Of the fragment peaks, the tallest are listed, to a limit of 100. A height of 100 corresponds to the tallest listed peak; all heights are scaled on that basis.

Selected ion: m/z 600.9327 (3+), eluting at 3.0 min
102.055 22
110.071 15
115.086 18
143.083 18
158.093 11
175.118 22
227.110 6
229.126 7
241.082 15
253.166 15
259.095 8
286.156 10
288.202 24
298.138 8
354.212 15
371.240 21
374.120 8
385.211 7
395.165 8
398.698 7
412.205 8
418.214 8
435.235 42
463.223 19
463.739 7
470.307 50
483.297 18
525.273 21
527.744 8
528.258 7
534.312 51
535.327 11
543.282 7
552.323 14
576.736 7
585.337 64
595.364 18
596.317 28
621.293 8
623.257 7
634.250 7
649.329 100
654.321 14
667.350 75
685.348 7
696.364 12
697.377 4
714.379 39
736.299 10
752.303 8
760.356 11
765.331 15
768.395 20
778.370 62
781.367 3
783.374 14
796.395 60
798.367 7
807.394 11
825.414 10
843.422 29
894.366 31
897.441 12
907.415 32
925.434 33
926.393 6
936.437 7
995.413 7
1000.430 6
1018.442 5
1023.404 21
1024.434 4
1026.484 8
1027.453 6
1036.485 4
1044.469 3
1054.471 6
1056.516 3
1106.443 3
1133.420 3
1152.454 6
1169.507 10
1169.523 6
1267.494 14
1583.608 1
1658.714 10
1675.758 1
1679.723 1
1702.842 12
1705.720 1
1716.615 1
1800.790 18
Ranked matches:
* AALRAS[+79.9663]DEEEDVM[+15.9949]LR: 99%
Precursor mass error: +0.1 ppm; Neutral mass: 1799.776 Da; Stretches of unproven order: L3-A5, S6-D7
Assigned peaks: imm. E 102.055, a2 115.086, b2 143.083, y1-NH3 158.093, y1 175.118, y2 288.202, y3-CH4SO 371.240, int. DEE 374.120, b8-H3PO4^2 398.698, y3-NH3 418.214, y3 435.235, b9-H3PO4^2 463.223, y4-CH4SO 470.307, b5 483.297, b10-H3PO4^2 527.744, y4 534.312, b6-H3PO4 552.323, b10^2 576.736, y5-CH4SO 585.337, b11^2 634.250, y5 649.329, b7-H3PO4 667.350, y6-CH4SO 714.379, y6-H2O 760.356, b7 765.331, y6 778.370, b8-H3PO4 796.395, y7-CH4SO 843.422, b8 894.366, y7 907.415, b9-H3PO4 925.434, a9 995.413, y8-H2O 1018.442, b9 1023.404, b10-H3PO4 1054.471, b10 1152.454, b11-H3PO4 1169.507, b11 1267.494, y13 1658.714, precursor 1800.790

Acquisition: Sample details: organism: Hordeum vulgare; strain: Golden Promise; material: embryo; extract: phosphopeptide enrichment (HAMMOC, titania). The enzyme used for digestion was trypsin. Instrument of acquisition: TripleTOF 5600.